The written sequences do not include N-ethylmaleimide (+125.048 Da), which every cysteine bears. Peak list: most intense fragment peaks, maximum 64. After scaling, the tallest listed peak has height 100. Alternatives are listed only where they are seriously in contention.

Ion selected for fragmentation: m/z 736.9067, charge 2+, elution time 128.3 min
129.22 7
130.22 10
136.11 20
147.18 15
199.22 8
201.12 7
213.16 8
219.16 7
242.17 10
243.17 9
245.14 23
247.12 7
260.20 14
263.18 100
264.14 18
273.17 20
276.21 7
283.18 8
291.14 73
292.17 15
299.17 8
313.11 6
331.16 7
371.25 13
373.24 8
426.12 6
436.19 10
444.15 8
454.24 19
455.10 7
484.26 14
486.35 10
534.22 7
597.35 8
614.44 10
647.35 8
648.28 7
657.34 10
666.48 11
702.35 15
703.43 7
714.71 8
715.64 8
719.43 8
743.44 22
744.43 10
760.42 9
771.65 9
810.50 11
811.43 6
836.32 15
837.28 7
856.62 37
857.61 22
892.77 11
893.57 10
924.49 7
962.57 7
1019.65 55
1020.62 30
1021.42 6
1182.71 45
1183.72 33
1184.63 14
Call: (+42.01)-TFYYLEQLILK
Estimated confidence: 0.70
Could also be: something unlisted [0.30]
Annotated peaks: y1-H2O 129.22; imm(Y) 136.11; y1 147.18; y2-H2O 242.17; y2 260.20; a2 263.18; b2-H2O 273.17; b2 291.14; y3 373.24; a3 426.12; b3-H2O 436.19; b3 454.24; b3 iso1 455.10; y4 486.35; y5-NH3 597.35; y5 614.44; a5 702.35; y6 743.44; y6 iso1 744.43; y7 856.62; y7 iso1 857.61; y8 1019.65; y8 iso1 1020.62; y9 1182.71; y9 iso1 1183.72

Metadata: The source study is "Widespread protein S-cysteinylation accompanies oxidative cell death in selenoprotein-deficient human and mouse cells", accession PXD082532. The study's record names Homo sapiens and Mus musculus. In situ TCA precipitation, lysis with NEM thiol blocking, acetone re-precipitation, in-gel trypsin digestion; C18 nanoLC 130-min gradient, Orbitrap Fusion Lumos with FAIMS (-40/-55/-70 V), DDA with HCD and ion-trap MS2. For digestion, trypsin was used. The instrument in this experiment was Orbitrap Fusion Lumos; ions were fragmented by HCD. Fragment masses are of low resolution, good to about 0.5 m/z.